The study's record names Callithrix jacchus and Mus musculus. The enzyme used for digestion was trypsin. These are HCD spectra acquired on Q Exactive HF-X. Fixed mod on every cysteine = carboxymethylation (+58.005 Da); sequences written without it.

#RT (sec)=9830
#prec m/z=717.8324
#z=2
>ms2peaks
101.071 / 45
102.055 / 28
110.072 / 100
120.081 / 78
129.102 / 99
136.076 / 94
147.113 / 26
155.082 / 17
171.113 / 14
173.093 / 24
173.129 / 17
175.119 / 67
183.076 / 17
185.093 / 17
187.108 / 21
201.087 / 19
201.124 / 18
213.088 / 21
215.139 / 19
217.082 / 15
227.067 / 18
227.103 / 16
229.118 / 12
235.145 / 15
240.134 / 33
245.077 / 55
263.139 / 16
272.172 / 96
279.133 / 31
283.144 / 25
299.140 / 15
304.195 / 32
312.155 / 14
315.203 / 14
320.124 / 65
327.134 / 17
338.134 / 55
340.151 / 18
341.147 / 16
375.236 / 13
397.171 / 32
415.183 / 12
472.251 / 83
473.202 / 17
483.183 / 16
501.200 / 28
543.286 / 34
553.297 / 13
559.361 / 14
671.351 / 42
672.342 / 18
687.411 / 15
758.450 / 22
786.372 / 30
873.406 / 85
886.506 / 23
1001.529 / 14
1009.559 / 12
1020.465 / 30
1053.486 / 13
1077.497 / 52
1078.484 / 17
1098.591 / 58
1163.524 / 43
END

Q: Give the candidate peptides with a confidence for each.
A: EDLGFSDQAPAER
Assignment confidence: 0.90
Lower-ranked matches: none close

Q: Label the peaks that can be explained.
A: [(175.119, "y1 +R"), (472.251, "y4 +PAE"), (543.286, "y5 +A"), (671.351, "y6 +Q"), (786.372, "y7 +D"), (873.406, "y8 +S"), (1020.465, "y9 +F"), (1077.497, "y10 +G"), (245.077, "b2 +ED"), (415.183, "b4 +LG"), (227.067, "b2-H2O"), (340.151, "b3-H2O"), (397.171, "b4-H2O"), (102.055, "a1"), (217.082, "a2"), (240.134, "internal-APA"), (101.071, "Q immonium"), (120.081, "F immonium")]